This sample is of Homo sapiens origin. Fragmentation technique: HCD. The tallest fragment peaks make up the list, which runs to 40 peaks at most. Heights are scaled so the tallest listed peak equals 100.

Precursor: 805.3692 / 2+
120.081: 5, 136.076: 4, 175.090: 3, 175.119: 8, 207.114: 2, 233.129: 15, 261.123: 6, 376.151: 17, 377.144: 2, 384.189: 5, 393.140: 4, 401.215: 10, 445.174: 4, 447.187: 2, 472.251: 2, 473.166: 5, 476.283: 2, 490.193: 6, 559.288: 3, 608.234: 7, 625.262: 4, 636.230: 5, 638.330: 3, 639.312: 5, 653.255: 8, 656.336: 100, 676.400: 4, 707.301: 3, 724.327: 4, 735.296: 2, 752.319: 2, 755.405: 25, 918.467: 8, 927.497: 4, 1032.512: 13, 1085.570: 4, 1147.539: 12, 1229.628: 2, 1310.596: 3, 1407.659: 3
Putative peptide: MAPYDNYVPSAPER (prob. 99%)
Mods: none
Molecular formula: C71H104N18O23S
Precursor mass error: -0.2 ppm
Explained intensity: 81%
Cleavages seen: 11 of 13
Source protein: Platelet-derived growth factor receptor beta (PDGFRB, P09619)
Position in protein: 772-785
Species: Homo sapiens
Observed mass: 1608.724 Da
Order not shown by the fragments: M1-A2, P12-E13
Marked peaks: 175.119 [y1], 401.215 [y3], 472.251 [y4], 559.288 [y5], 656.336 [y6], 755.405 [y7], 918.467 [y8], 1032.512 [y9], 1147.539 [y10], 1310.596 [y11], 1407.659 [y12], 384.189 [y3-NH3], 638.330 [y6-H2O], 639.312 [y6-NH3], 175.090 [a2], 233.129 [internal-PY-CO], 261.123 [internal-PY], 376.151 [internal-PYD], 393.140 [internal-YDN], 447.187 [internal-APYD], 490.193 [internal-PYDN], 653.255 [internal-PYDNY], 136.076 [immonium Y]